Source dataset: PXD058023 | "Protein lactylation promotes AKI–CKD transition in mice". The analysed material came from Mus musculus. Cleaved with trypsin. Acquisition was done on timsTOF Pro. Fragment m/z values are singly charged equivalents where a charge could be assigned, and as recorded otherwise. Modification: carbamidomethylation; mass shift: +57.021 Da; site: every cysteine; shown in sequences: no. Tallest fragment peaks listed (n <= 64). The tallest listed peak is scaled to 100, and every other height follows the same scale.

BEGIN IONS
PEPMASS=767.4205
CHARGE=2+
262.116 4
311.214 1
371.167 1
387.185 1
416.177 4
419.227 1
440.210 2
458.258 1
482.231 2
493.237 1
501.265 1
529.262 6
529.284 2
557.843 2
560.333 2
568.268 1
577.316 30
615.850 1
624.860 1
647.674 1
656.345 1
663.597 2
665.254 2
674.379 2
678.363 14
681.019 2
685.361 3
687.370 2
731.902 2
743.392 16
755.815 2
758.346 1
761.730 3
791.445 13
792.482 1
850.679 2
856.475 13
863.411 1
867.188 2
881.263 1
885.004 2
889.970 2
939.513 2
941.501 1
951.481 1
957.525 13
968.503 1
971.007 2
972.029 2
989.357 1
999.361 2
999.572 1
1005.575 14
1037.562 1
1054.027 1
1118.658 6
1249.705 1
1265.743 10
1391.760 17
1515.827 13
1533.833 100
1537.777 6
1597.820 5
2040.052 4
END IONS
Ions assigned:
y4	577.316
y5	678.363
y6	791.445
y7	1005.575
y8	1118.658
y11	1391.760
y12²⁺	731.902
b5	416.177
b6	529.262
b7	743.392
b8	856.475
b9	957.525
y9-NH3²⁺	615.850
y11-H2O²⁺	687.370
b9-H2O	939.513
b10-NH3	1037.562
b12-H2O²⁺	685.361
a6	501.265
parent	1533.833
SGEI internal	387.185
Top hit: AASGEIK[hydroxyisobutyryl]LTPWFK [fairly confident]
Modified residues: hydroxyisobutyrylation on K7 | Elemental formula: C73H112N16O20 | Monoisotopic mass: 1532.8239 Da | Bonds covered: 7 of 12 | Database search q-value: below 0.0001 | Taxon: Mus musculus | Neutral mass: 1532.826 Da | Residues whose order the peaks leave open: S3-E5, P10-K13